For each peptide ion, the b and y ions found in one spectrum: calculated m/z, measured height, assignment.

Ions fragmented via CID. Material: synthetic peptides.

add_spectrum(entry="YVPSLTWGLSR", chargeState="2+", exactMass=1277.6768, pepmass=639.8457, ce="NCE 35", ions=[
    (262.151, 1, "y2"),
    (263.139, 4, "b2"),
    (360.192, 1, "b3"),
    (360.195, 1, "y6(2+)"),
    (375.235, 1, "y3"),
    (416.737, 1, "y7(2+)"),
    (432.257, 2, "y4"),
    (447.224, 1, "b4"),
    (460.253, 1, "y8(2+)"),
    (508.780, 100, "y9(2+)"),
    (558.314, 1, "y10(2+)"),
    (560.308, 1, "b5"),
    (618.336, 2, "y5"),
    (661.356, 1, "b6"),
    (719.383, 4, "y6"),
    (832.468, 1, "y7"),
    (847.435, 1, "b7"),
    (904.456, 1, "b8"),
    (919.500, 1, "y8"),
    (1016.552, 23, "y9"),
    (1017.540, 9, "b9"),
    (1104.572, 1, "b10"),
    (1115.621, 1, "y10")
])

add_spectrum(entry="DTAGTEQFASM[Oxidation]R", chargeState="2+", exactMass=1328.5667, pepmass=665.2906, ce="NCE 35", ions=[
    (217.082, 2, "b2"),
    (288.119, 2, "b3"),
    (322.154, 7, "y2"),
    (345.140, 22, "b4"),
    (378.179, 1, "y6(2+)"),
    (409.186, 67, "y3"),
    (442.700, 1, "y7(2+)"),
    (446.188, 11, "b5"),
    (480.223, 49, "y4"),
    (493.224, 3, "y8(2+)"),
    (521.735, 12, "y9(2+)"),
    (557.253, 100, "y10(2+)"),
    (575.231, 13, "b6"),
    (607.777, 7, "y11(2+)"),
    (627.292, 50, "y5"),
    (703.289, 13, "b7"),
    (755.350, 48, "y6"),
    (850.358, 19, "b8"),
    (884.393, 42, "y7"),
    (921.395, 32, "b9"),
    (985.441, 15, "y8"),
    (1008.427, 4, "b10"),
    (1042.462, 32, "y9"),
    (1113.499, 6, "y10"),
    (1155.462, 4, "b11")
])

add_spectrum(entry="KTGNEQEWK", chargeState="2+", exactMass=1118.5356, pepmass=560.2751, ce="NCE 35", ions=[
    (201.111, 7, "b4(2+)"),
    (230.150, 15, "b2"),
    (287.171, 2, "b3"),
    (329.661, 2, "b6(2+)"),
    (333.192, 68, "y2"),
    (360.172, 4, "y5(2+)"),
    (394.183, 1, "b7(2+)"),
    (401.214, 7, "b4"),
    (417.193, 2, "y6(2+)"),
    (445.704, 7, "y7(2+)"),
    (462.235, 5, "y3"),
    (487.222, 25, "b8(2+)"),
    (530.257, 28, "b5"),
    (590.293, 10, "y4"),
    (658.315, 8, "b6"),
    (719.336, 20, "y5"),
    (787.358, 91, "b7"),
    (833.379, 7, "y6"),
    (890.400, 64, "y7"),
    (973.437, 48, "b8"),
    (991.448, 100, "y8")
])